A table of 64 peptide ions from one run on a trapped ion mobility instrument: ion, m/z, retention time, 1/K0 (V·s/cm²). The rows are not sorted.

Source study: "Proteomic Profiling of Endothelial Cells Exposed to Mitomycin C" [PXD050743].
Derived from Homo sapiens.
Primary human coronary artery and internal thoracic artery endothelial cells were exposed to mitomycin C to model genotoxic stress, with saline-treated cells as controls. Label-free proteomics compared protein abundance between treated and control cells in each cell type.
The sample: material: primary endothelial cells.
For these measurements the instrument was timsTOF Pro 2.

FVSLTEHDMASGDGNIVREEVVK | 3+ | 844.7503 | 33.1 min | 1.063
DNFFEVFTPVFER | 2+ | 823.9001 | 61.8 min | 1.028
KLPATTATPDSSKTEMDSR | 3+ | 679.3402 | 11.1 min | 0.947
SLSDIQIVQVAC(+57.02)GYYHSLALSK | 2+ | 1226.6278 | 58.0 min | 1.378
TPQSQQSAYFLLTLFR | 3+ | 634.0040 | 61.8 min | 0.901
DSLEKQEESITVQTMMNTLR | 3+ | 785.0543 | 50.5 min | 1.046
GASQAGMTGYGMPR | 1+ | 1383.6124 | 17.7 min | 1.551
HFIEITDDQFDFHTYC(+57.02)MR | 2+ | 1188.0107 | 45.0 min | 1.330
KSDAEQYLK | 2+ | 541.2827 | 9.6 min | 0.885
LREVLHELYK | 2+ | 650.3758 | 19.1 min | 0.957
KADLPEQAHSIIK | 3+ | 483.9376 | 16.6 min | 0.763
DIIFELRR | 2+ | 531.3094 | 33.3 min | 0.860
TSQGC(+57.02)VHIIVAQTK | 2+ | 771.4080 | 16.5 min | 1.048
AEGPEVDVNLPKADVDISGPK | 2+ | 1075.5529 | 37.0 min | 1.210
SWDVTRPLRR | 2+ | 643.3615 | 18.3 min | 0.933
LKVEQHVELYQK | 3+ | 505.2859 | 15.3 min | 0.828
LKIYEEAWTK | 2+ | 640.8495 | 24.9 min | 0.957
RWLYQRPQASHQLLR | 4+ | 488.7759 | 18.0 min | 0.817
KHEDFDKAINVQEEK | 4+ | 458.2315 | 12.0 min | 0.755
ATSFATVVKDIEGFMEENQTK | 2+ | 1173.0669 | 61.5 min | 1.315
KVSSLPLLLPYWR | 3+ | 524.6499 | 56.2 min | 0.805
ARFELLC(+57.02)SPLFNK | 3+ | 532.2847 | 48.4 min | 0.799
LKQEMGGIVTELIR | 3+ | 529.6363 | 43.5 min | 0.768
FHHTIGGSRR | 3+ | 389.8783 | 5.4 min | 0.737
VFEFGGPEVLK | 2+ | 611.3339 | 42.3 min | 0.924
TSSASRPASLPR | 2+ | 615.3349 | 8.6 min | 0.945
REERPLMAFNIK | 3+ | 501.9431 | 26.6 min | 0.814
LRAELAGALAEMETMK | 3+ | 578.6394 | 46.0 min | 0.875
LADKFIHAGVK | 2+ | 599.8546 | 15.2 min | 0.940
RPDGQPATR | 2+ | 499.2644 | 4.1 min | 0.787
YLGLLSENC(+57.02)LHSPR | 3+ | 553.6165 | 33.0 min | 0.829
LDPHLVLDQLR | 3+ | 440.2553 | 41.9 min | 0.753
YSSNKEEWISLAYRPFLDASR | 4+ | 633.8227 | 49.8 min | 0.890
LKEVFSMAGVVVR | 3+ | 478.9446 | 39.1 min | 0.802
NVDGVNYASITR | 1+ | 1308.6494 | 21.7 min | 1.548
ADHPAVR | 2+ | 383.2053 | 6.5 min | 0.751
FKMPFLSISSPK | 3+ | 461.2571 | 48.0 min | 0.761
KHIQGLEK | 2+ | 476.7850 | 5.9 min | 0.853
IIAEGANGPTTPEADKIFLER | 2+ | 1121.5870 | 36.4 min | 1.266
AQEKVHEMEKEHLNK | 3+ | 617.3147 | 6.7 min | 0.866
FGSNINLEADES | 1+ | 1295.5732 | 28.3 min | 1.546
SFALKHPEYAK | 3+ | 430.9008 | 12.6 min | 0.779
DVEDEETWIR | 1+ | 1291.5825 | 27.5 min | 1.546
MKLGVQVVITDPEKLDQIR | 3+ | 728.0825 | 43.9 min | 0.947
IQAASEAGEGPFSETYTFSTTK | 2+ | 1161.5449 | 37.6 min | 1.219
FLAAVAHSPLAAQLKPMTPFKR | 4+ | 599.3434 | 42.4 min | 0.867
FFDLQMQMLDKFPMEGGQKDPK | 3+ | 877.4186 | 53.8 min | 1.098
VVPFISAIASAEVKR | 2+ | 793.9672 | 49.6 min | 1.115
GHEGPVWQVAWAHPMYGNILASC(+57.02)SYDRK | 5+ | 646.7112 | 48.4 min | 0.941
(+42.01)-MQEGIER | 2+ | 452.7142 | 10.9 min | 0.782
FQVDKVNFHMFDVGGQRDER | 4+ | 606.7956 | 38.5 min | 0.873
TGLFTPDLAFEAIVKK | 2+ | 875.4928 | 56.3 min | 1.138
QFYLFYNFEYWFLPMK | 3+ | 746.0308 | 52.8 min | 0.976
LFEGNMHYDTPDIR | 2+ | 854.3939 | 29.3 min | 1.088
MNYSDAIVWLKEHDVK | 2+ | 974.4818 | 45.3 min | 1.245
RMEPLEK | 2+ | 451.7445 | 8.2 min | 0.835
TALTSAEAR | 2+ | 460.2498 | 24.2 min | 0.772
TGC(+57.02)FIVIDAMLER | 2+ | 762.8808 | 56.6 min | 1.017
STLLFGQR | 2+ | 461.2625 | 25.6 min | 0.799
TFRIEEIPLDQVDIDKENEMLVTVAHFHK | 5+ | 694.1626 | 54.3 min | 0.964
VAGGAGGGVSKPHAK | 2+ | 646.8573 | 5.7 min | 0.990
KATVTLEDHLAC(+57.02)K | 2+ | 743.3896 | 13.9 min | 1.020
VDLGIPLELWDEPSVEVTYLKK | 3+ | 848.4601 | 60.7 min | 1.053
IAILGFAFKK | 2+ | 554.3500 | 45.8 min | 0.921